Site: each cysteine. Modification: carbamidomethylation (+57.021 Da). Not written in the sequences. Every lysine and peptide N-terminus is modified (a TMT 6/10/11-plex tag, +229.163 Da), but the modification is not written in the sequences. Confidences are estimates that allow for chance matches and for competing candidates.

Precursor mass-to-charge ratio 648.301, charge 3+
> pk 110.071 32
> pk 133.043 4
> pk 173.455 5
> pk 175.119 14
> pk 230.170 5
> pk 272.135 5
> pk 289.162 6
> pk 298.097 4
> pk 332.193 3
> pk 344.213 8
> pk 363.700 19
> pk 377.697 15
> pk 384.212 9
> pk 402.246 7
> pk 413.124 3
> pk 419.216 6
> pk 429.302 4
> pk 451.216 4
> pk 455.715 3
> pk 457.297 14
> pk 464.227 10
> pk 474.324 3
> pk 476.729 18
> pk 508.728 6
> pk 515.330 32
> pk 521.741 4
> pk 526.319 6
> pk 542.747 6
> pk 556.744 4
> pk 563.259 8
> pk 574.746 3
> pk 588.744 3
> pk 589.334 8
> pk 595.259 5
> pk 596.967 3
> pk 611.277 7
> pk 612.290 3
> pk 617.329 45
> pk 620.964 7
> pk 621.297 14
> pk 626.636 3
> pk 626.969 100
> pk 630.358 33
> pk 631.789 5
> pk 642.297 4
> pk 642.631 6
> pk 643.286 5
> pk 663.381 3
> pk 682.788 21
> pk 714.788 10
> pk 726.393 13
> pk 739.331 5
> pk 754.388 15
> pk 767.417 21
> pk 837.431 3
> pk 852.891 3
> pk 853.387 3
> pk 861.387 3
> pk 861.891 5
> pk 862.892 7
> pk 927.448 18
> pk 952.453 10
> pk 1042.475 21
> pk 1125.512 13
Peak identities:
y1 +R	175.12
y2 +N	289.16
y3 +L	402.25
y4 +L	515.33
y5 +D	630.36
y6 +H	767.42
y6 2+	384.21
y7 +C	927.45
y7 2+	464.23
y8 +D	1042.48
y8 2+	521.74
y9 2+ +M[+15.9949]	595.26
b1 +N	344.21
b2 +L	457.30
b3 +C	617.33
b4 +H	754.39
b4 2+	377.70
b5 2+ +M[+15.9949]	451.22
b6 2+ +D	508.73
b7 2+ +C	588.74
b9 2+ +HD	714.79
y2-NH3	272.14
y7-NH3 2+	455.72
y9-CH4SO	1125.51
y9-CH4SO 2+	563.26
b6-CH4SO	952.45
a2	429.30
a3	589.33
a4	726.39
precursor-CH4SO 3+	626.97
precursor-H2O 3+	642.30
precursor-NH3 3+	642.63
CH internal	298.10
DCH internal	413.12
H immonium	110.07
C(cam) immonium	133.04
tag ion	230.17
Possible peptides:
#1 NLCHM[+15.9949]DCHDLLNR (99%)
PTMs: oxidation on M5; Formula: C75[13C]4H128N25[15N]O25S3; Monoisotopic mass: 1941.8811 Da; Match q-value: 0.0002; Taxon: Homo sapiens

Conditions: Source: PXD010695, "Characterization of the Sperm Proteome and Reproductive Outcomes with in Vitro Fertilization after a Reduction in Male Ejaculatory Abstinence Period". Derived from Homo sapiens. The proteins were cleaved with trypsin. For these measurements the instrument was Orbitrap Fusion and fragmentation was done by HCD.